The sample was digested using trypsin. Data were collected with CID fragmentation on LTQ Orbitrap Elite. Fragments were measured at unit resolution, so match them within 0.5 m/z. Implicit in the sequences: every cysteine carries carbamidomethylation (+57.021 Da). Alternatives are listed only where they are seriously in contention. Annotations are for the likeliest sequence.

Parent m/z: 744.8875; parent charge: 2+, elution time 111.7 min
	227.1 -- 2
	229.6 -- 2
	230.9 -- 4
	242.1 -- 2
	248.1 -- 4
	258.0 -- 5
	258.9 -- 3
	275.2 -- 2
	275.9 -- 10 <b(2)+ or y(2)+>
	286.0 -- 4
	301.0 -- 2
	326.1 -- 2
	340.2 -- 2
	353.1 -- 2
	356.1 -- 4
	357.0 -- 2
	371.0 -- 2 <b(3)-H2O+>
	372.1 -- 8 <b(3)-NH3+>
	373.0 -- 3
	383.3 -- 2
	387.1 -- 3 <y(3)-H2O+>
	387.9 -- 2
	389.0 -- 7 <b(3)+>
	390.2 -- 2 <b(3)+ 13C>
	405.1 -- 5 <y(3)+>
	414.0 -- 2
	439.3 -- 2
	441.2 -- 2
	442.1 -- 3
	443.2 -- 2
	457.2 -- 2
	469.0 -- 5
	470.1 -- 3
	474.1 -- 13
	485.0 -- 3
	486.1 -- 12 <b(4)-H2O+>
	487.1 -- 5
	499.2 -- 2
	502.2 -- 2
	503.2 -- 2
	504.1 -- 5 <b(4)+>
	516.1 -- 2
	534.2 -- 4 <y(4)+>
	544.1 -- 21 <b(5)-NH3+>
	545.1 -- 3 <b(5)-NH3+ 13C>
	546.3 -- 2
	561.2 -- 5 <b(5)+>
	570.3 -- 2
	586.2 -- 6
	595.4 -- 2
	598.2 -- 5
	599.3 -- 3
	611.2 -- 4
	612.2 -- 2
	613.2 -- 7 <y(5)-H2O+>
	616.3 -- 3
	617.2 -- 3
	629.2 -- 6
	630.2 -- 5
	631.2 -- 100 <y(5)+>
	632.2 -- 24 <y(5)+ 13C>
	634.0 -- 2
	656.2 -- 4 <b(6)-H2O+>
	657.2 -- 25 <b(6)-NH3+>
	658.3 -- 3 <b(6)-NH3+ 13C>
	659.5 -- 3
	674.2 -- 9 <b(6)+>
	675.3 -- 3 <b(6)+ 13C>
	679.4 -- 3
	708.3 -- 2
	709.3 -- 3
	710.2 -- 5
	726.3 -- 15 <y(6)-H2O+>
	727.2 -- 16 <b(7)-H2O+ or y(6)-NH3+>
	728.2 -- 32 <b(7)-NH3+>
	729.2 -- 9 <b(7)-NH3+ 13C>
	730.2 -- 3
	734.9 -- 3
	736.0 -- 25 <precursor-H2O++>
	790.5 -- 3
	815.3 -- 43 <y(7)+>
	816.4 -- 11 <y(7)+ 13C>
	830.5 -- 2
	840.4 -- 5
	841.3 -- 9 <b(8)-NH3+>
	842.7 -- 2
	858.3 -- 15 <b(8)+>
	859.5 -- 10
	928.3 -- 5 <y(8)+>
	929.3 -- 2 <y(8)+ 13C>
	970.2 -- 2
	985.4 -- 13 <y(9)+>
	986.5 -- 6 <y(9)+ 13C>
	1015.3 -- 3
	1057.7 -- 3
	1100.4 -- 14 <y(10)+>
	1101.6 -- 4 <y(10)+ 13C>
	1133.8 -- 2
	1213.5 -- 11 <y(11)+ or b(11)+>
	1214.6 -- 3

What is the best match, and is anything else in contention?
QFIDGLALPEEEK, probability 99%

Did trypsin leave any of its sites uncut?
Count: 0.